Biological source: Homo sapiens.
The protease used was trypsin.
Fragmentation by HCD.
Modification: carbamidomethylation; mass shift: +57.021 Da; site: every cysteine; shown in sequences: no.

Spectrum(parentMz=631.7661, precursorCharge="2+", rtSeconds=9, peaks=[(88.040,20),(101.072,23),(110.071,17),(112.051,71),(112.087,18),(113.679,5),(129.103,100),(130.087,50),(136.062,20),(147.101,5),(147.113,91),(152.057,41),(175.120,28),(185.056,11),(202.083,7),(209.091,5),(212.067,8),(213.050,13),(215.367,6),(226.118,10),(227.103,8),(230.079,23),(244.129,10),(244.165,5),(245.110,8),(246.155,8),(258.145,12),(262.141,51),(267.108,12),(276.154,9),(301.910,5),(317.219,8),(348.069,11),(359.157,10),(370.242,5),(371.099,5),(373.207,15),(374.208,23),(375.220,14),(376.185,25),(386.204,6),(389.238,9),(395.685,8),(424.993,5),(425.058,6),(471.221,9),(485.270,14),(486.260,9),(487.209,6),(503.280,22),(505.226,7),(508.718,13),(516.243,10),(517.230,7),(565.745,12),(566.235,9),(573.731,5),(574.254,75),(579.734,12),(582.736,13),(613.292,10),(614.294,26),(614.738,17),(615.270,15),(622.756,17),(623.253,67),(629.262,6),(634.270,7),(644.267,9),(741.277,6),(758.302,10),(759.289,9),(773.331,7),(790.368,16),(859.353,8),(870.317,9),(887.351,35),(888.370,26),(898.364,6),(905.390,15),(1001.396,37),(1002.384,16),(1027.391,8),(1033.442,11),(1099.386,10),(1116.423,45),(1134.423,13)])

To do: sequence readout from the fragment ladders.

For the precursor at m/z 631.7661 in charge state 2+, the neutral mass is 1261.518 Da.

y ions: C-terminus first, starting mass water plus a proton (19.018):
y1 147.113: +128.095 = K
y2 262.141: +115.028 = D
y3 376.185: +114.044 = N
y4 505.226: +129.041 = E
y5 634.270: +129.044 = E
y6 790.368: +156.098 = R
y7 905.390: +115.022 = D
y8 1033.442: +128.052 = Q
From: last y ion; to: whole peptide (MH+); difference: 229.08 = a gap that fits D + N (order open)

b series, read from the N-terminus, starting from a proton (1.007):
b2 230.079: +229.072 = a gap that fits D + N (order open)
b? 629.262: +399.183 = an unread stretch
b? 758.302: +129.040 = E
b? 887.351: +129.049 = E
b? 1001.396: +114.045 = N
b? 1116.423: +115.027 = D
Mass difference, last b ion to MH+ minus H2O: 128.09 = K

From these steps alone: [229.072]QDREENDK.

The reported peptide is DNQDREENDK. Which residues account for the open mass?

229.072 = DN (calculated 229.070)
Calculated mass 1261.517 Da; observed 1261.518 Da.

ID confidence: confident
Interpreted peaks: a1 at 88.040 | Q immonium at 101.072 | R-17 immonium at 112.087 | y1-18 at 129.103 | y1-17 at 130.087 | y1 at 147.113 | a2 at 202.083 | b2-18 at 212.067 | b2-17 at 213.050 | b2 at 230.079 | y2-18 at 244.129 | y2-17 at 245.110 | y2 at 262.141 | y3-17 at 359.157 | y3 at 376.185 | y6^2 at 395.685 | y4-18 at 487.209 | y4 at 505.226 | y8-17^2 at 508.718 | y8^2 at 517.230 | y9-17^2 at 565.745 | y9^2 at 574.254 | precursor-18^2 at 622.756 | precursor-17^2 at 623.253 | b5 at 629.262 | y5 at 634.270 | b6-17 at 741.277 | b6 at 758.302 | y6-17 at 773.331 | y6 at 790.368 | a7 at 859.353 | b7-17 at 870.317 | b7 at 887.351 | y7-17 at 888.370 | y7 at 905.390 | b8 at 1001.396 | y8 at 1033.442 | b9-17 at 1099.386 | b9 at 1116.423